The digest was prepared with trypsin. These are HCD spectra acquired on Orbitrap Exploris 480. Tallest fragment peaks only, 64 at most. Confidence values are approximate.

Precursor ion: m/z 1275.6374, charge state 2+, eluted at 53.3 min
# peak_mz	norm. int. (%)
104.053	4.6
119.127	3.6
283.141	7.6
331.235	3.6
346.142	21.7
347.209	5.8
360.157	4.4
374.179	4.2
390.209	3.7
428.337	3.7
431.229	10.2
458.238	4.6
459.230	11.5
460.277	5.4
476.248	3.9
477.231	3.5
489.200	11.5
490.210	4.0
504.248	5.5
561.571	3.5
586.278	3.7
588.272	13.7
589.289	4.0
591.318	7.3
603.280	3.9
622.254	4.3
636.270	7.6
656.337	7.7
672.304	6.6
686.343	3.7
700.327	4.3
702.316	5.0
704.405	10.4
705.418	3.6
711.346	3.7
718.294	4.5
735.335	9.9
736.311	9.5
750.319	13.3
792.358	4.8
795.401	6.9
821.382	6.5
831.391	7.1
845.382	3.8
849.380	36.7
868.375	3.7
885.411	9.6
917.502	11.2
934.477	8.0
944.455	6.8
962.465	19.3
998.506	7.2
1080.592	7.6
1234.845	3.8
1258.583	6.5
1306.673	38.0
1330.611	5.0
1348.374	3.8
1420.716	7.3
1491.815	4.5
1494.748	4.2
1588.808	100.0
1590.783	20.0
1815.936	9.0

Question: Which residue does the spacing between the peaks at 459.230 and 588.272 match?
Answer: The gap equals 129.042 and corresponds to glutamate (E), which has a residue mass of 129.043.

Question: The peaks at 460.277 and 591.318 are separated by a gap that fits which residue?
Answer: They sit 131.041 apart, and that matches methionine (M) (residue mass 131.040).

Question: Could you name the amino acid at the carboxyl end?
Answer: K = lysine.

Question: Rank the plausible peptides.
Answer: {"VDMIEFGGIPANPEYNVLMEALK": "very high"}

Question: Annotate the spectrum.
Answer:
M immonium: 104.053
internal PAN: 283.141
y3: 331.235
b3: 346.142
internal DMI: 360.157
b4: 459.230
y4: 460.277
internal DMIE: 489.200
b5: 588.272
y5: 591.318
internal PEYNV: 603.280
internal PANPEY: 672.304
y6: 704.405
b6: 735.335
b7: 792.358
a8: 821.382
b8: 849.380
y8: 917.502
a9: 934.477
b9-H2O: 944.455
b9: 962.465
y9: 1080.592
y11: 1306.673
y12: 1420.716
y14: 1588.808
y17: 1815.936

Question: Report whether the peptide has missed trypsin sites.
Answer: It has none.

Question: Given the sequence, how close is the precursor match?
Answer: The error is +2.2 ppm relative to the theoretical m/z of 1275.6346.

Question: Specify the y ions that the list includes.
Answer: y3, y4, y5, y6, y8, y9, y11, y12, y14 and y17.

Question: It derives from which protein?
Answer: Alcohol dehydrogenase (NADP(+)) (Celly_2841, F0RBK8, Cellulophaga lytica), residues 57 to 79.